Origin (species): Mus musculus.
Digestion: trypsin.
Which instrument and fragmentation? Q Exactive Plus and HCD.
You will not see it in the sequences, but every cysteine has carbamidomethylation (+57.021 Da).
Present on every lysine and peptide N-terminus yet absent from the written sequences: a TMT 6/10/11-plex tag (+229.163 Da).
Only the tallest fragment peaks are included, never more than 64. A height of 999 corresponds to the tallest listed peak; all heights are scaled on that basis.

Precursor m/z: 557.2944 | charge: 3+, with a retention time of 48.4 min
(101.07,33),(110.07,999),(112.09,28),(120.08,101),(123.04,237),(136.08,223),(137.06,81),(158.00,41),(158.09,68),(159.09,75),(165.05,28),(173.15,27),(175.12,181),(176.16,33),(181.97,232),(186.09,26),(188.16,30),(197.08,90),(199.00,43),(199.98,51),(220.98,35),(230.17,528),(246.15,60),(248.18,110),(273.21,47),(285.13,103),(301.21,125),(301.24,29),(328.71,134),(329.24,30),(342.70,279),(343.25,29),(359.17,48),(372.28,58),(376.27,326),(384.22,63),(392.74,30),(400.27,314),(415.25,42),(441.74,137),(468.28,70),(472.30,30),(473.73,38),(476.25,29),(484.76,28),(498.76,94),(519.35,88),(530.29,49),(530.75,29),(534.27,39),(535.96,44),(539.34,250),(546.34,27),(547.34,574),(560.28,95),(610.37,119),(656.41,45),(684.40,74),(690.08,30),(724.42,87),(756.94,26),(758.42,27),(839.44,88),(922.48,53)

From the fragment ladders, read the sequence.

Precursor record: m/z 557.2944 | charge 3+ | neutral mass 1668.861 Da.

Here is the y series, read from the C-terminus and starting from water plus a proton (19.018):
y1 376.27: +357.25 = K(+229.16)
y2 539.34: +163.07 = Y
y3 610.37: +71.03 = A
y4 724.42: +114.05 = N
y5 839.44: +115.02 = D
Intact peptide (MH+) less the final y ion: 830.43 = a gap that this step does not resolve

b-ion series, N-terminus onward, starting at 1.007 (a proton):
b1 301.21: +300.20 = A with the terminal +229.16
b2 400.27: +99.06 = V
b3 547.34: +147.07 = F
b4 684.40: +137.06 = H

Given the precursor mass, the b ion at 684.40 and the y ion at 839.44 break bonds that are 147.04 apart: M(+15.99)

Answer: the peptide is AVFHM(ox)DNAYK, with calculated mass 1668.870 Da.

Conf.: almost certain, 99%
Labelled peaks: {"y1": 376.27, "y2": 539.34, "y3": 610.37, "y4": 724.42, "y5": 839.44, "b1": 301.21, "b2": 400.27, "b3": 547.34, "b4": 684.40, "b4^2": 342.70, "b6^2": 473.73, "b7^2": 530.75, "y6-CH4SO": 922.48, "a1": 273.21, "a2": 372.28, "a3": 519.35, "a4": 656.41, "precursor-CH4SO^3": 535.96, "NA-CO internal": 158.09, "NA internal": 186.09, "H immonium": 110.07, "F immonium": 120.08, "Y immonium": 136.08, "intact tag": 230.17}